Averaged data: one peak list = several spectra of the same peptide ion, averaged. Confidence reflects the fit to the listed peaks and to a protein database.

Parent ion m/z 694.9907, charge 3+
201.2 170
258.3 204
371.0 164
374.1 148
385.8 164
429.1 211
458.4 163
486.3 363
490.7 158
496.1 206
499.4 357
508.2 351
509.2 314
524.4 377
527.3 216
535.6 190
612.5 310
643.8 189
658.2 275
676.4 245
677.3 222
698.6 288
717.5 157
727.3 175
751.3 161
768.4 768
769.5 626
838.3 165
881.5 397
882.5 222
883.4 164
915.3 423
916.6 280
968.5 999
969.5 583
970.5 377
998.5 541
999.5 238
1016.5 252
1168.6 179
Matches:
1. STHTDSSAQTVSLEDYVSR: good
Mods: none | Theoretical neutral mass: 2081.9502 Da | Intensity explained: 45% | Organism: Escherichia coli
Ions assigned: b9^2+ 458.4, y4 524.4, b13^2+ 658.2, y6-NH3 751.3, y6 768.4, y7 881.5, y7 isotope 882.5, b9 915.3, y8 968.5, y8 isotope 969.5, y18^2+ 998.5, b10 1016.5, y10 1168.6

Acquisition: Source organism: Escherichia coli. Fragmentation by HCD. Low-resolution MS/MS; allow 0.5 m/z on fragment masses.